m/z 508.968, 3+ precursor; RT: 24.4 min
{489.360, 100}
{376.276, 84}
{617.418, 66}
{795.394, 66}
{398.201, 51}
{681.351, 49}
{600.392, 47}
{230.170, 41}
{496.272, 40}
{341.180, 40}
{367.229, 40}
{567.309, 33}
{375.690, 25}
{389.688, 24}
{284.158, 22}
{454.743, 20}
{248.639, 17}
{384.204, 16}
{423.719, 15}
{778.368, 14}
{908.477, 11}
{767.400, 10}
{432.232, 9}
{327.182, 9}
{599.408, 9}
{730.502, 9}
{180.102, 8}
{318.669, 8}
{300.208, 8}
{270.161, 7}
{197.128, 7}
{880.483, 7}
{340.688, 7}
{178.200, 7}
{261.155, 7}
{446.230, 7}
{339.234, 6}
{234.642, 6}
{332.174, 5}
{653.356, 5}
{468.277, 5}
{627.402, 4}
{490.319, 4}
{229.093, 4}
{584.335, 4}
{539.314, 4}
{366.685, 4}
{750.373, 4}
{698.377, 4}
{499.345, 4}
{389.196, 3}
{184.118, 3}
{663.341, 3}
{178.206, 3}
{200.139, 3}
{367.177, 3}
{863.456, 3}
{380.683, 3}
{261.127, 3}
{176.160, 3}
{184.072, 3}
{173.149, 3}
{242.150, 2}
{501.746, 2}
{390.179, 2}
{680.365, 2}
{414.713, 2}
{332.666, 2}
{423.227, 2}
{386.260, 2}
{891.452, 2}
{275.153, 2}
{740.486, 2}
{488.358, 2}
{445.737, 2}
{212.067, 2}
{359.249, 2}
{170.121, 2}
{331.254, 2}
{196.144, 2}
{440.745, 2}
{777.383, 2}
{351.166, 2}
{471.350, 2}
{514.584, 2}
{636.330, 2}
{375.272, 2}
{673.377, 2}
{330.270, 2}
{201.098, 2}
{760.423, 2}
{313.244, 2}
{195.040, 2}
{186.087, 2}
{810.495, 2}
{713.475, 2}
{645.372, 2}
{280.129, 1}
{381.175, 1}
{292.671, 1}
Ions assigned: 376.276 is y1, 489.360 is y2, 617.418 is y3, 730.502 is y4, 367.229 is b1, 184.118 is b1++, 496.272 is b2, 248.639 is b2++, 567.309 is b3, 284.158 is b3++, 681.351 is b4, 341.180 is b4++, 795.394 is b5, 398.201 is b5++, 908.477 is b6, 454.743 is b6++, 359.249 is y1-NH3, 471.350 is y2-H2O, 599.408 is y3-H2O, 600.392 is y3-NH3, 713.475 is y4-NH3, 275.153 is b3-H2O++, 663.341 is b4-H2O, 332.174 is b4-H2O++, 332.666 is b4-NH3++, 777.383 is b5-H2O, 778.368 is b5-NH3, 389.196 is b5-H2O++, 389.688 is b5-NH3++, 891.452 is b6-NH3, 445.737 is b6-H2O++, 446.230 is b6-NH3++, 339.234 is a1, 468.277 is a2, 539.314 is a3, 653.356 is a4, 767.400 is a5, 880.483 is a6, 186.087 is internal AN, 201.098 is internal NN-CO, 229.093 is internal NN, 242.150 is internal LQ, 230.170 is cleaved tag
First choice: (tmt)-HEANNLQLK(tmt)
Confidence: 99%
Formula: C61[13C]8H115N17[15N]2O19
Monoisotopic mass: 1523.8826 Da
Bond coverage: 8 of 8
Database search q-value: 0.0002
From protein: Stress-induced-phosphoprotein 1 (Stip1, Q60864)
Organism: Mus musculus
Measured neutral mass: 1523.882 Da
Order not fixed by the main ion series: none

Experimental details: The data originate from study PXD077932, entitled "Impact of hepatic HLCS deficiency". The biological material was derived from Mus musculus. The sample: run type: fraction series; material: liver; genotype: Hlcs floxed; time: 24 h fasted; tmt mix: eGFP-injected control and iCre-injected Hlcs liver knockout; fraction: 2. The proteins underwent trypsin digestion. Acquisition: HCD on Orbitrap Fusion Lumos.